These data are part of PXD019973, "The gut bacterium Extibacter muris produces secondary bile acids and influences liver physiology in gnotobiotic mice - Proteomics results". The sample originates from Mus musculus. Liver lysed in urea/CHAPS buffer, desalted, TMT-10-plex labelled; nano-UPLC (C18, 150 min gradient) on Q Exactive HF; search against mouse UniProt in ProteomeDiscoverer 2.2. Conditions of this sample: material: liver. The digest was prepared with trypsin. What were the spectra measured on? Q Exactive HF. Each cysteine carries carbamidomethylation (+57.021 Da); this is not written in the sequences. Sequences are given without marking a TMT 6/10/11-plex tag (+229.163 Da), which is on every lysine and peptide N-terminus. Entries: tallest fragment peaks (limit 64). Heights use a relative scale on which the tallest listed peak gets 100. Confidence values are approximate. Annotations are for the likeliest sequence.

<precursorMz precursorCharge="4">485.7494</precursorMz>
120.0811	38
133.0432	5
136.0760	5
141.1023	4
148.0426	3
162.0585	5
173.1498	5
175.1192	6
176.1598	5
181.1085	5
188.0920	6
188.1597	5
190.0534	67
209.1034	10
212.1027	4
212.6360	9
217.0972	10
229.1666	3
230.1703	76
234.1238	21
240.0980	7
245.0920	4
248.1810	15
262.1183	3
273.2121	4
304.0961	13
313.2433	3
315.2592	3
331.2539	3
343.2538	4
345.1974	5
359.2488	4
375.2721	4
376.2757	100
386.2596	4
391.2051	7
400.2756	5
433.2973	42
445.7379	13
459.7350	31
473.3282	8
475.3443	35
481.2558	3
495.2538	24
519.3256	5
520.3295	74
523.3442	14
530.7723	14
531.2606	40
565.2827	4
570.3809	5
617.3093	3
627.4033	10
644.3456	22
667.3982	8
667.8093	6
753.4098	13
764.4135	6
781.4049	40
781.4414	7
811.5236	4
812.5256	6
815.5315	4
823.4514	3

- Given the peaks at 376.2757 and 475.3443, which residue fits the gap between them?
  Spacing 99.0686 -> valine (V), residue mass 99.0684.

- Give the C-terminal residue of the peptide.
  Lysine [K].

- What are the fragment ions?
  376.2757	y(1) +K
475.3443	y(2) +V
345.1974	b(1) +D
531.2606	b(3) +AD
644.3456	b(4) +L
781.4049	b(5) +H
391.2051	b(5)^2+
459.7350	b(6)^2+ +H
495.2538	b(7)^2+ +A
530.7723	b(8)^2+ +A
667.8093	b(10)^2+ +CN
359.2488	y(1)-NH3
753.4098	a(5)
133.0432	imm C(cam)
230.1703	whole tag

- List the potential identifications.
  DADLHHAACNMVK (very likely)

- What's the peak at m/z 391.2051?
  The identity of the m/z 391.2051 peak is b(5)^2+: the first 5 residues (DADLH), charge 2+.

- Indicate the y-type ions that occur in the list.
  y1 and y2.

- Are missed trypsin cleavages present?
  No missed sites.